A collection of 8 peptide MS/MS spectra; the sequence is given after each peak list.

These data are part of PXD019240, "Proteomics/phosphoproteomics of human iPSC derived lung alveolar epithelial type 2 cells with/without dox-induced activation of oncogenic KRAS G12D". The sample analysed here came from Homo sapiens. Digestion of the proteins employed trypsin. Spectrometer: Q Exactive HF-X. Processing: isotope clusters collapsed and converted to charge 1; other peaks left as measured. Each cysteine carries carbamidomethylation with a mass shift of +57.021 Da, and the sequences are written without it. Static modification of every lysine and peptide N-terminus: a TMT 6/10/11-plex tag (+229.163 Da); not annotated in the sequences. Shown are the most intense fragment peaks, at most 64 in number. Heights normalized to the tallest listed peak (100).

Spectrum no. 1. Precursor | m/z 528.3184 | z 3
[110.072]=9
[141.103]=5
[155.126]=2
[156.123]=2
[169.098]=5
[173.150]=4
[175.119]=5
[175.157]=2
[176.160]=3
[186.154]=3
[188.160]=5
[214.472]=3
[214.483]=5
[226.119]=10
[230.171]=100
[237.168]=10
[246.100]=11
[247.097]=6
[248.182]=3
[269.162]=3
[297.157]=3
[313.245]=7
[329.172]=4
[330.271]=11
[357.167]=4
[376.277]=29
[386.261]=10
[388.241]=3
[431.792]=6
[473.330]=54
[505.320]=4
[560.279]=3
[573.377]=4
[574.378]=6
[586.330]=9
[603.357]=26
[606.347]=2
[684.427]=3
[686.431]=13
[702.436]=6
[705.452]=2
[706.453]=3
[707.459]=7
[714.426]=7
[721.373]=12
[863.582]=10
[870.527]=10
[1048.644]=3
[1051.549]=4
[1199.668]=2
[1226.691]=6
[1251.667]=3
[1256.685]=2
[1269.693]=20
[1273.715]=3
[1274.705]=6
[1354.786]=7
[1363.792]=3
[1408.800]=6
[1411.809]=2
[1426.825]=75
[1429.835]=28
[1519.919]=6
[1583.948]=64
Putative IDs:
1. GTFADKEK [90%]
Chemical formula: C63[13C]12H122N13[15N]3O20 | Error: -0.1 ppm | Organism: Homo sapiens
Identified fragments:
[110.072]=9 (unassigned)
[141.103]=5 (unassigned)
[155.126]=2 (unassigned)
[156.123]=2 (unassigned)
[169.098]=5 (unassigned)
[173.150]=4 (unassigned)
[175.119]=5 (unassigned)
[175.157]=2 (unassigned)
[176.160]=3 (unassigned)
[186.154]=3 (unassigned)
[188.160]=5 (unassigned)
[214.472]=3 (unassigned)
[214.483]=5 (unassigned)
[226.119]=10 (unassigned)
[230.171]=100 (cleaved tag)
[237.168]=10 (unassigned)
[246.100]=11 (unassigned)
[247.097]=6 (unassigned)
[248.182]=3 (unassigned)
[269.162]=3 (unassigned)
[297.157]=3 (unassigned)
[313.245]=7 (unassigned)
[329.172]=4 (unassigned)
[330.271]=11 (unassigned)
[357.167]=4 (unassigned)
[376.277]=29 (y1)
[386.261]=10 (unassigned)
[388.241]=3 (b2)
[431.792]=6 (y3++)
[473.330]=54 (unassigned)
[505.320]=4 (y2)
[560.279]=3 (unassigned)
[573.377]=4 (unassigned)
[574.378]=6 (unassigned)
[586.330]=9 (unassigned)
[603.357]=26 (unassigned)
[606.347]=2 (b4)
[684.427]=3 (unassigned)
[686.431]=13 (unassigned)
[702.436]=6 (unassigned)
[705.452]=2 (unassigned)
[706.453]=3 (unassigned)
[707.459]=7 (unassigned)
[714.426]=7 (unassigned)
[721.373]=12 (b5)
[863.582]=10 (unassigned)
[870.527]=10 (unassigned)
[1048.644]=3 (y5)
[1051.549]=4 (unassigned)
[1199.668]=2 (unassigned)
[1226.691]=6 (unassigned)
[1251.667]=3 (unassigned)
[1256.685]=2 (unassigned)
[1269.693]=20 (unassigned)
[1273.715]=3 (unassigned)
[1274.705]=6 (unassigned)
[1354.786]=7 (unassigned)
[1363.792]=3 (unassigned)
[1408.800]=6 (unassigned)
[1411.809]=2 (unassigned)
[1426.825]=75 (unassigned)
[1429.835]=28 (unassigned)
[1519.919]=6 (unassigned)
[1583.948]=64 (unassigned)

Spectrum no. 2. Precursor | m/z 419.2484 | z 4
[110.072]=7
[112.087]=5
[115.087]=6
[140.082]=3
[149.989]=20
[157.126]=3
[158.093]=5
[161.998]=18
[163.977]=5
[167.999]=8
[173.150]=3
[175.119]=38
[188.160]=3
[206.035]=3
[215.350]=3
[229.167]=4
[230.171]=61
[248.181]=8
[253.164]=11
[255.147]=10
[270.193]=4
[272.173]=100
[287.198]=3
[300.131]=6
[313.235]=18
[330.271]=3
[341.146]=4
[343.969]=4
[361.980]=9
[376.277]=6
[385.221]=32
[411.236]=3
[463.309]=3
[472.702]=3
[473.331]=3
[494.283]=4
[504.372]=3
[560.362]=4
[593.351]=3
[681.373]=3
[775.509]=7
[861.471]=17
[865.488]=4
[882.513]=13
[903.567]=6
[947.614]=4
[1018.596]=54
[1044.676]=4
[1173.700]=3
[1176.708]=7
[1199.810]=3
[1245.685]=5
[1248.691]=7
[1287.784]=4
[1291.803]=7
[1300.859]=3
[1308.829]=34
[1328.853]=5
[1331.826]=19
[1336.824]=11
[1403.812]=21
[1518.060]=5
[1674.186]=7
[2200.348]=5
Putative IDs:
1. STKQDIRDPR [99%]
Chemical formula: C65[13C]8H126N20[15N]2O22 | Error: +1.1 ppm | Organism: Homo sapiens
Identified fragments:
[110.072]=7 (unassigned)
[112.087]=5 (imm R-NH3)
[115.087]=6 (unassigned)
[140.082]=3 (unassigned)
[149.989]=20 (unassigned)
[157.126]=3 (unassigned)
[158.093]=5 (y1-NH3)
[161.998]=18 (unassigned)
[163.977]=5 (unassigned)
[167.999]=8 (unassigned)
[173.150]=3 (unassigned)
[175.119]=38 (y1)
[188.160]=3 (unassigned)
[206.035]=3 (unassigned)
[215.350]=3 (unassigned)
[229.167]=4 (unassigned)
[230.171]=61 (cleaved tag)
[248.181]=8 (unassigned)
[253.164]=11 (unassigned)
[255.147]=10 (y2-NH3)
[270.193]=4 (unassigned)
[272.173]=100 (y2)
[287.198]=3 (unassigned)
[300.131]=6 (unassigned)
[313.235]=18 (unassigned)
[330.271]=3 (unassigned)
[341.146]=4 (unassigned)
[343.969]=4 (unassigned)
[361.980]=9 (unassigned)
[376.277]=6 (unassigned)
[385.221]=32 (int. DIR)
[411.236]=3 (unassigned)
[463.309]=3 (unassigned)
[472.702]=3 (unassigned)
[473.331]=3 (unassigned)
[494.283]=4 (unassigned)
[504.372]=3 (unassigned)
[560.362]=4 (unassigned)
[593.351]=3 (unassigned)
[681.373]=3 (unassigned)
[775.509]=7 (b3)
[861.471]=17 (unassigned)
[865.488]=4 (unassigned)
[882.513]=13 (unassigned)
[903.567]=6 (b4)
[947.614]=4 (unassigned)
[1018.596]=54 (b5)
[1044.676]=4 (unassigned)
[1173.700]=3 (unassigned)
[1176.708]=7 (unassigned)
[1199.810]=3 (unassigned)
[1245.685]=5 (unassigned)
[1248.691]=7 (unassigned)
[1287.784]=4 (b7)
[1291.803]=7 (unassigned)
[1300.859]=3 (unassigned)
[1308.829]=34 (unassigned)
[1328.853]=5 (unassigned)
[1331.826]=19 (unassigned)
[1336.824]=11 (unassigned)
[1403.812]=21 (unassigned)
[1518.060]=5 (unassigned)
[1674.186]=7 (unassigned)
[2200.348]=5 (unassigned)

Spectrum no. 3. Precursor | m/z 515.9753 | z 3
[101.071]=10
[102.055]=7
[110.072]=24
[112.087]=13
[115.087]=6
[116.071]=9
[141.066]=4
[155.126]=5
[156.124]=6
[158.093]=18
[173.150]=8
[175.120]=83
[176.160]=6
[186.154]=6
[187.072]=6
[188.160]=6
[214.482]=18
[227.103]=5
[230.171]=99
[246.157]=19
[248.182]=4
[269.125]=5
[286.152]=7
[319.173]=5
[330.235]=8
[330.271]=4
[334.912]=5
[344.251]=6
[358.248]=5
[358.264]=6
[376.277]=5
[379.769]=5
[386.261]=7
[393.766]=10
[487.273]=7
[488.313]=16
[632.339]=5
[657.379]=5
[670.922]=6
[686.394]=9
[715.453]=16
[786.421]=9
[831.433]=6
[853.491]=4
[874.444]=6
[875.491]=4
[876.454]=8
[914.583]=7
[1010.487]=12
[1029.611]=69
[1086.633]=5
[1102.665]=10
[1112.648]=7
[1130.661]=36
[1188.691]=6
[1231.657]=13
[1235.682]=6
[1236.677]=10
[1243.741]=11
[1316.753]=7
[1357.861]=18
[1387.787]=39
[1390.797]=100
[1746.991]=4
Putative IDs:
1. QKAQDTLQR [99%]
Chemical formula: C60[13C]8H118N18[15N]2O20 | Error: +0.0 ppm | Organism: Homo sapiens
Identified fragments:
[101.071]=10 (imm Q)
[102.055]=7 (unassigned)
[110.072]=24 (unassigned)
[112.087]=13 (imm R-NH3)
[115.087]=6 (unassigned)
[116.071]=9 (unassigned)
[141.066]=4 (unassigned)
[155.126]=5 (unassigned)
[156.124]=6 (unassigned)
[158.093]=18 (y1-NH3)
[173.150]=8 (unassigned)
[175.120]=83 (y1)
[176.160]=6 (unassigned)
[186.154]=6 (unassigned)
[187.072]=6 (unassigned)
[188.160]=6 (unassigned)
[214.482]=18 (unassigned)
[227.103]=5 (unassigned)
[230.171]=99 (cleaved tag)
[246.157]=19 (unassigned)
[248.182]=4 (unassigned)
[269.125]=5 (unassigned)
[286.152]=7 (y2-NH3)
[319.173]=5 (unassigned)
[330.235]=8 (a1)
[330.271]=4 (unassigned)
[334.912]=5 (unassigned)
[344.251]=6 (unassigned)
[358.248]=5 (b2++)
[358.264]=6 (unassigned)
[376.277]=5 (unassigned)
[379.769]=5 (unassigned)
[386.261]=7 (unassigned)
[393.766]=10 (b3++)
[487.273]=7 (unassigned)
[488.313]=16 (unassigned)
[632.339]=5 (y5)
[657.379]=5 (unassigned)
[670.922]=6 (unassigned)
[686.394]=9 (unassigned)
[715.453]=16 (unassigned)
[786.421]=9 (unassigned)
[831.433]=6 (y7)
[853.491]=4 (unassigned)
[874.444]=6 (unassigned)
[875.491]=4 (unassigned)
[876.454]=8 (unassigned)
[914.583]=7 (b4)
[1010.487]=12 (unassigned)
[1029.611]=69 (b5)
[1086.633]=5 (unassigned)
[1102.665]=10 (a6)
[1112.648]=7 (b6-H2O)
[1130.661]=36 (b6)
[1188.691]=6 (y8)
[1231.657]=13 (unassigned)
[1235.682]=6 (unassigned)
[1236.677]=10 (unassigned)
[1243.741]=11 (b7)
[1316.753]=7 (unassigned)
[1357.861]=18 (unassigned)
[1387.787]=39 (unassigned)
[1390.797]=100 (unassigned)
[1746.991]=4 (unassigned)

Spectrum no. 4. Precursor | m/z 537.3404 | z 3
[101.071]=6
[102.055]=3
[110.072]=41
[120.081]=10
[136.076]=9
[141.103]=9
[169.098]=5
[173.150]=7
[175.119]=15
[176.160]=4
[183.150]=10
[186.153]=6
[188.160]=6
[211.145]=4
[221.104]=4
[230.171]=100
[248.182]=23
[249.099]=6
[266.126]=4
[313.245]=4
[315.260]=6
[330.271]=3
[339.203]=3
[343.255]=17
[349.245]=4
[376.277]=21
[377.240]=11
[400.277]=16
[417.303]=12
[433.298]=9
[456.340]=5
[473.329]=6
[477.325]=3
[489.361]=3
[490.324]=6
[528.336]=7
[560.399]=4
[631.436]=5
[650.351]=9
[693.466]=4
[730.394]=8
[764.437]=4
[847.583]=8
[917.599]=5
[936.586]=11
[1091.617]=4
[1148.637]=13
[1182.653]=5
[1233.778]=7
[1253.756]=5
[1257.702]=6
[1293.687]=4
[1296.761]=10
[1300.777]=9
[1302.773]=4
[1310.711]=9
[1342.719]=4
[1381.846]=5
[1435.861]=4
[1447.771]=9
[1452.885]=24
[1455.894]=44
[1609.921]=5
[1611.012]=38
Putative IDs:
1. FLKINCK [90%]
Chemical formula: C66[13C]12H131N14[15N]3O16S | Error: -0.0 ppm | Organism: Homo sapiens
Identified fragments:
[101.071]=6 (unassigned)
[102.055]=3 (unassigned)
[110.072]=41 (unassigned)
[120.081]=10 (imm F)
[136.076]=9 (unassigned)
[141.103]=9 (unassigned)
[169.098]=5 (unassigned)
[173.150]=7 (unassigned)
[175.119]=15 (unassigned)
[176.160]=4 (unassigned)
[183.150]=10 (unassigned)
[186.153]=6 (unassigned)
[188.160]=6 (unassigned)
[211.145]=4 (unassigned)
[221.104]=4 (unassigned)
[230.171]=100 (cleaved tag)
[248.182]=23 (unassigned)
[249.099]=6 (unassigned)
[266.126]=4 (unassigned)
[313.245]=4 (unassigned)
[315.260]=6 (unassigned)
[330.271]=3 (unassigned)
[339.203]=3 (unassigned)
[343.255]=17 (unassigned)
[349.245]=4 (a1)
[376.277]=21 (y1)
[377.240]=11 (b1)
[400.277]=16 (unassigned)
[417.303]=12 (unassigned)
[433.298]=9 (unassigned)
[456.340]=5 (unassigned)
[473.329]=6 (unassigned)
[477.325]=3 (unassigned)
[489.361]=3 (unassigned)
[490.324]=6 (b2)
[528.336]=7 (unassigned)
[560.399]=4 (unassigned)
[631.436]=5 (unassigned)
[650.351]=9 (y3)
[693.466]=4 (unassigned)
[730.394]=8 (unassigned)
[764.437]=4 (unassigned)
[847.583]=8 (b3)
[917.599]=5 (unassigned)
[936.586]=11 (unassigned)
[1091.617]=4 (unassigned)
[1148.637]=13 (unassigned)
[1182.653]=5 (unassigned)
[1233.778]=7 (y6)
[1253.756]=5 (unassigned)
[1257.702]=6 (unassigned)
[1293.687]=4 (unassigned)
[1296.761]=10 (unassigned)
[1300.777]=9 (unassigned)
[1302.773]=4 (unassigned)
[1310.711]=9 (unassigned)
[1342.719]=4 (unassigned)
[1381.846]=5 (unassigned)
[1435.861]=4 (unassigned)
[1447.771]=9 (unassigned)
[1452.885]=24 (unassigned)
[1455.894]=44 (unassigned)
[1609.921]=5 (unassigned)
[1611.012]=38 (unassigned)

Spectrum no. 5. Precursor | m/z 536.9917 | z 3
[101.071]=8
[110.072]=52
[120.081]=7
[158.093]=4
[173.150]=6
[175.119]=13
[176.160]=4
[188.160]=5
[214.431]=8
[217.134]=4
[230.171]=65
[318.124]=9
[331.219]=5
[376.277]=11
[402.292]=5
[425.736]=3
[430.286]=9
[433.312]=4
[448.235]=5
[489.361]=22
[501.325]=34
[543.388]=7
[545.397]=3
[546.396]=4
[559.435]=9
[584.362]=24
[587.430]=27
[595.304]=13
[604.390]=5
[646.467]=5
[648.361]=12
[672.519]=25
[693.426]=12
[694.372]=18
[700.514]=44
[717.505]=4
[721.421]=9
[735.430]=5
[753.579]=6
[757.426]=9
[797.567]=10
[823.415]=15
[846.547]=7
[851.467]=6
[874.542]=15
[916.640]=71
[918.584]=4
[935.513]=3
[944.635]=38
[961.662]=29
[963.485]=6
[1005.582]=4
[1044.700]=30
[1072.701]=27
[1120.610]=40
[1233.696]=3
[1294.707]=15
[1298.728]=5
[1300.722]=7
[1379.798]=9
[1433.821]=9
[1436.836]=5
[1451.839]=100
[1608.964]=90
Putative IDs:
1. SKAEMDLK [90%]
Chemical formula: C62[13C]12H128N13[15N]3O20S | Error: +0.5 ppm | Organism: Homo sapiens
Identified fragments:
[101.071]=8 (unassigned)
[110.072]=52 (unassigned)
[120.081]=7 (unassigned)
[158.093]=4 (unassigned)
[173.150]=6 (unassigned)
[175.119]=13 (unassigned)
[176.160]=4 (unassigned)
[188.160]=5 (unassigned)
[214.431]=8 (unassigned)
[217.134]=4 (unassigned)
[230.171]=65 (cleaved tag)
[318.124]=9 (unassigned)
[331.219]=5 (unassigned)
[376.277]=11 (y1)
[402.292]=5 (unassigned)
[425.736]=3 (unassigned)
[430.286]=9 (unassigned)
[433.312]=4 (unassigned)
[448.235]=5 (unassigned)
[489.361]=22 (y2)
[501.325]=34 (unassigned)
[543.388]=7 (unassigned)
[545.397]=3 (unassigned)
[546.396]=4 (unassigned)
[559.435]=9 (unassigned)
[584.362]=24 (unassigned)
[587.430]=27 (unassigned)
[595.304]=13 (unassigned)
[604.390]=5 (y3)
[646.467]=5 (a2)
[648.361]=12 (unassigned)
[672.519]=25 (unassigned)
[693.426]=12 (unassigned)
[694.372]=18 (unassigned)
[700.514]=44 (unassigned)
[717.505]=4 (a3)
[721.421]=9 (unassigned)
[735.430]=5 (y4)
[753.579]=6 (unassigned)
[757.426]=9 (unassigned)
[797.567]=10 (unassigned)
[823.415]=15 (unassigned)
[846.547]=7 (a4)
[851.467]=6 (unassigned)
[874.542]=15 (b4)
[916.640]=71 (unassigned)
[918.584]=4 (unassigned)
[935.513]=3 (y6)
[944.635]=38 (unassigned)
[961.662]=29 (unassigned)
[963.485]=6 (unassigned)
[1005.582]=4 (b5)
[1044.700]=30 (unassigned)
[1072.701]=27 (unassigned)
[1120.610]=40 (b6)
[1233.696]=3 (b7)
[1294.707]=15 (unassigned)
[1298.728]=5 (unassigned)
[1300.722]=7 (unassigned)
[1379.798]=9 (unassigned)
[1433.821]=9 (unassigned)
[1436.836]=5 (unassigned)
[1451.839]=100 (unassigned)
[1608.964]=90 (precursor)

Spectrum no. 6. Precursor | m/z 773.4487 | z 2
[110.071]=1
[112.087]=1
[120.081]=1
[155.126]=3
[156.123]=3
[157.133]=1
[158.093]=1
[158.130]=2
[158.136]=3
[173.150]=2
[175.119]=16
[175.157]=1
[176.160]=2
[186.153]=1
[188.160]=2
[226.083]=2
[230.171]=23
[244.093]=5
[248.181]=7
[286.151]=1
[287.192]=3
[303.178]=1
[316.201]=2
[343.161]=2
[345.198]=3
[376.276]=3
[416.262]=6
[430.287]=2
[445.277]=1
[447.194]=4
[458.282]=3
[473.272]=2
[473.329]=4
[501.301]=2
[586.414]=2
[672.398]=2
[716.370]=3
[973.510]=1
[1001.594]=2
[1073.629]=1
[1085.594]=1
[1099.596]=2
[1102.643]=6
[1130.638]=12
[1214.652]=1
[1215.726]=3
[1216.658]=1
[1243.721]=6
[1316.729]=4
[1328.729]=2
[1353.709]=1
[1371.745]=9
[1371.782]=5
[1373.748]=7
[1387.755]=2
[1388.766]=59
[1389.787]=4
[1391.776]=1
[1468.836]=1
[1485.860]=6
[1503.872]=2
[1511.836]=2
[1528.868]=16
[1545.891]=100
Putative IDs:
1. GWKGNELQR [99%]
Chemical formula: C63[13C]8H114N18[15N]2O18 | Error: -0.0 ppm | Organism: Homo sapiens
Identified fragments:
[110.071]=1 (unassigned)
[112.087]=1 (imm R-NH3)
[120.081]=1 (unassigned)
[155.126]=3 (unassigned)
[156.123]=3 (unassigned)
[157.133]=1 (unassigned)
[158.093]=1 (y1-NH3)
[158.130]=2 (unassigned)
[158.136]=3 (unassigned)
[173.150]=2 (unassigned)
[175.119]=16 (y1)
[175.157]=1 (unassigned)
[176.160]=2 (unassigned)
[186.153]=1 (unassigned)
[188.160]=2 (unassigned)
[226.083]=2 (unassigned)
[230.171]=23 (cleaved tag)
[244.093]=5 (unassigned)
[248.181]=7 (unassigned)
[286.151]=1 (y2-NH3)
[287.192]=3 (b1)
[303.178]=1 (y2)
[316.201]=2 (unassigned)
[343.161]=2 (unassigned)
[345.198]=3 (unassigned)
[376.276]=3 (unassigned)
[416.262]=6 (y3)
[430.287]=2 (unassigned)
[445.277]=1 (a2)
[447.194]=4 (unassigned)
[458.282]=3 (unassigned)
[473.272]=2 (b2)
[473.329]=4 (unassigned)
[501.301]=2 (b5++)
[586.414]=2 (unassigned)
[672.398]=2 (unassigned)
[716.370]=3 (y6)
[973.510]=1 (unassigned)
[1001.594]=2 (b5)
[1073.629]=1 (y7)
[1085.594]=1 (unassigned)
[1099.596]=2 (unassigned)
[1102.643]=6 (a6)
[1130.638]=12 (b6)
[1214.652]=1 (unassigned)
[1215.726]=3 (a7)
[1216.658]=1 (unassigned)
[1243.721]=6 (b7)
[1316.729]=4 (unassigned)
[1328.729]=2 (unassigned)
[1353.709]=1 (unassigned)
[1371.745]=9 (unassigned)
[1371.782]=5 (b8)
[1373.748]=7 (unassigned)
[1387.755]=2 (unassigned)
[1388.766]=59 (unassigned)
[1389.787]=4 (unassigned)
[1391.776]=1 (unassigned)
[1468.836]=1 (unassigned)
[1485.860]=6 (unassigned)
[1503.872]=2 (unassigned)
[1511.836]=2 (unassigned)
[1528.868]=16 (unassigned)
[1545.891]=100 (precursor)

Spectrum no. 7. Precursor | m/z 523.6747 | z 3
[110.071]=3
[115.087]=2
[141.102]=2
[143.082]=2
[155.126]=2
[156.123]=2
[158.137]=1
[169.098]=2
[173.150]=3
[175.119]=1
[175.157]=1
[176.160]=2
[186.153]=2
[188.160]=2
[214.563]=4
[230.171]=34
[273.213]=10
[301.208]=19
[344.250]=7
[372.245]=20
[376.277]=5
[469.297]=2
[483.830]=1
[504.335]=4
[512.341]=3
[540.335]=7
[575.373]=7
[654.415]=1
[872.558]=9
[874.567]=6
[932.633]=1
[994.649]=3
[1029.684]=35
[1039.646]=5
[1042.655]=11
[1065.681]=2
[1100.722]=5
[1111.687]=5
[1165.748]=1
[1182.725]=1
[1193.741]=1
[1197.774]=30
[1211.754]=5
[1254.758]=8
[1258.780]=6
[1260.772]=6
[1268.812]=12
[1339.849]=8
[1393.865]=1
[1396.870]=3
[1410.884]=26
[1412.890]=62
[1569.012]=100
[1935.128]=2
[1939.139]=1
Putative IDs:
1. AAPAPKAQK [99%]
Chemical formula: C63[13C]12H128N15[15N]3O17 | Error: +0.3 ppm | Organism: Homo sapiens
Identified fragments:
[110.071]=3 (unassigned)
[115.087]=2 (unassigned)
[141.102]=2 (unassigned)
[143.082]=2 (unassigned)
[155.126]=2 (unassigned)
[156.123]=2 (unassigned)
[158.137]=1 (unassigned)
[169.098]=2 (unassigned)
[173.150]=3 (unassigned)
[175.119]=1 (unassigned)
[175.157]=1 (unassigned)
[176.160]=2 (unassigned)
[186.153]=2 (unassigned)
[188.160]=2 (unassigned)
[214.563]=4 (unassigned)
[230.171]=34 (cleaved tag)
[273.213]=10 (a1)
[301.208]=19 (b1)
[344.250]=7 (a2)
[372.245]=20 (b2)
[376.277]=5 (y1)
[469.297]=2 (b3)
[483.830]=1 (unassigned)
[504.335]=4 (y2)
[512.341]=3 (a4)
[540.335]=7 (b4)
[575.373]=7 (y3)
[654.415]=1 (int. PKAQ)
[872.558]=9 (unassigned)
[874.567]=6 (unassigned)
[932.633]=1 (y4)
[994.649]=3 (b6)
[1029.684]=35 (y5)
[1039.646]=5 (unassigned)
[1042.655]=11 (unassigned)
[1065.681]=2 (b7)
[1100.722]=5 (y6)
[1111.687]=5 (unassigned)
[1165.748]=1 (a8)
[1182.725]=1 (unassigned)
[1193.741]=1 (b8)
[1197.774]=30 (y7)
[1211.754]=5 (unassigned)
[1254.758]=8 (unassigned)
[1258.780]=6 (unassigned)
[1260.772]=6 (unassigned)
[1268.812]=12 (y8)
[1339.849]=8 (unassigned)
[1393.865]=1 (unassigned)
[1396.870]=3 (unassigned)
[1410.884]=26 (unassigned)
[1412.890]=62 (unassigned)
[1569.012]=100 (precursor)
[1935.128]=2 (unassigned)
[1939.139]=1 (unassigned)

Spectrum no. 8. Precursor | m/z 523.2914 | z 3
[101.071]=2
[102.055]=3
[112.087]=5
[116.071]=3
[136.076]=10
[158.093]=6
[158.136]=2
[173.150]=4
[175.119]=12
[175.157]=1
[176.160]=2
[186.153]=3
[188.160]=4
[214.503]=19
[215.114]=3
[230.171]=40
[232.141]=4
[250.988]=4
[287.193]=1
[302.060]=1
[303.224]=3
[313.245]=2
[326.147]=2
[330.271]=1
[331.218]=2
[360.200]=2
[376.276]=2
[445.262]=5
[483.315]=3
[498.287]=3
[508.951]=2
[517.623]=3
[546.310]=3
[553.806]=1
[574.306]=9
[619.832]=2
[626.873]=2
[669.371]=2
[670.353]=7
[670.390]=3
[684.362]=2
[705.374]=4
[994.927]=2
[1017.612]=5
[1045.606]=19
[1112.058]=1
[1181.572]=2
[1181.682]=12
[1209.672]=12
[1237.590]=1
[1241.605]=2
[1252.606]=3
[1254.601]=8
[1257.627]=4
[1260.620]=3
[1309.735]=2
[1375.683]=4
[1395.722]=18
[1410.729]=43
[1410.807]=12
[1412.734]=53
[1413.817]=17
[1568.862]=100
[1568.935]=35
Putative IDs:
1. TNENKYQGR [90%]
Chemical formula: C61[13C]8H112N18[15N]2O21 | Error: +0.2 ppm | Organism: Homo sapiens
Identified fragments:
[101.071]=2 (imm Q)
[102.055]=3 (imm E)
[112.087]=5 (imm R-NH3)
[116.071]=3 (unassigned)
[136.076]=10 (imm Y)
[158.093]=6 (y1-NH3)
[158.136]=2 (unassigned)
[173.150]=4 (unassigned)
[175.119]=12 (y1)
[175.157]=1 (unassigned)
[176.160]=2 (unassigned)
[186.153]=3 (unassigned)
[188.160]=4 (unassigned)
[214.503]=19 (unassigned)
[215.114]=3 (y2-NH3)
[230.171]=40 (cleaved tag)
[232.141]=4 (y2)
[250.988]=4 (unassigned)
[287.193]=1 (unassigned)
[302.060]=1 (unassigned)
[303.224]=3 (a1)
[313.245]=2 (unassigned)
[326.147]=2 (unassigned)
[330.271]=1 (unassigned)
[331.218]=2 (b1)
[360.200]=2 (y3)
[376.276]=2 (unassigned)
[445.262]=5 (b2)
[483.315]=3 (unassigned)
[498.287]=3 (unassigned)
[508.951]=2 (unassigned)
[517.623]=3 (unassigned)
[546.310]=3 (a3)
[553.806]=1 (unassigned)
[574.306]=9 (b3)
[619.832]=2 (unassigned)
[626.873]=2 (unassigned)
[669.371]=2 (unassigned)
[670.353]=7 (unassigned)
[670.390]=3 (unassigned)
[684.362]=2 (unassigned)
[705.374]=4 (unassigned)
[994.927]=2 (unassigned)
[1017.612]=5 (a5)
[1045.606]=19 (b5)
[1112.058]=1 (unassigned)
[1181.572]=2 (unassigned)
[1181.682]=12 (unassigned)
[1209.672]=12 (unassigned)
[1237.590]=1 (unassigned)
[1241.605]=2 (unassigned)
[1252.606]=3 (unassigned)
[1254.601]=8 (unassigned)
[1257.627]=4 (unassigned)
[1260.620]=3 (unassigned)
[1309.735]=2 (unassigned)
[1375.683]=4 (unassigned)
[1395.722]=18 (unassigned)
[1410.729]=43 (unassigned)
[1410.807]=12 (unassigned)
[1412.734]=53 (unassigned)
[1413.817]=17 (unassigned)
[1568.862]=100 (unassigned)
[1568.935]=35 (unassigned)